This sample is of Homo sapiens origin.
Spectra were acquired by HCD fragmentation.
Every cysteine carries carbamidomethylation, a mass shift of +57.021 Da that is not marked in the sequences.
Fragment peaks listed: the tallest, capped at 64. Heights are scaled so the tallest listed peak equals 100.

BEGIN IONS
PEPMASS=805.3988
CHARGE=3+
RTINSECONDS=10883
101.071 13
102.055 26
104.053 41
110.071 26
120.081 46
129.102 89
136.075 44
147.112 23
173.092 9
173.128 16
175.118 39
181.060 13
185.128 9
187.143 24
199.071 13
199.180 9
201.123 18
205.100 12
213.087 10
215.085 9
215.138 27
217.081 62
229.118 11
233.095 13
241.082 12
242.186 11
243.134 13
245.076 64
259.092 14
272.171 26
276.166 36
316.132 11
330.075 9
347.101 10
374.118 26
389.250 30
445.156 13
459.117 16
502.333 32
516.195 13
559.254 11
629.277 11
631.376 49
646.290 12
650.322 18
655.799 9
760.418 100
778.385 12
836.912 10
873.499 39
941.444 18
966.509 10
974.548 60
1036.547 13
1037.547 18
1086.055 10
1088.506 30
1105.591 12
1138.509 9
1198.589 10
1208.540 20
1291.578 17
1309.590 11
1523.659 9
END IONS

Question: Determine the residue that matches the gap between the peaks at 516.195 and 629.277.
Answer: The difference is 113.082, which corresponds to leucine or isoleucine (L/I), residue mass 113.084.

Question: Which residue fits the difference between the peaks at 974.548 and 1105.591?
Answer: That is a gap of 131.043, so it matches methionine (M) (residue mass 131.040).

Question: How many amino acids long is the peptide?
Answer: 21 amino acid residues.

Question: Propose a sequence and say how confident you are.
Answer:
- N(+0.98)EEAALLHEEATMTIEELLTR (0.99)

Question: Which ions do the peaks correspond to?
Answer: 102.055 imm(E); 104.053 imm(M); 110.071 imm(H); 173.092 int AT; 175.118 y1; 185.128 int AL; 187.143 int TI-CO; 205.100 int TM-CO; 215.085 int TM-H2O; 215.138 int TI; 217.081 a2; 233.095 int TM; 241.082 int EE-H2O; 243.134 int IE; 245.076 b2; 259.092 int EE; 276.166 y2; 374.118 b3; 389.250 y3; 445.156 b4; 502.333 y4; 516.195 b5; 629.277 b6; 631.376 y5; 646.290 b12-H2O²⁺; 760.418 y6; 836.912 y14²⁺; 873.499 y7; 974.548 y8; 1105.591 y9; 1208.540 b11; 1291.578 b12-H2O; 1309.590 b12; 1523.659 b14-H2O

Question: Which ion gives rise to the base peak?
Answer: m/z 760.418 is due to y6, that is, the last 6 residues (EELLTR), charge 1+.

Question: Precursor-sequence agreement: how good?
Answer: The computed m/z is 805.3967; the error is therefore +2.6 ppm.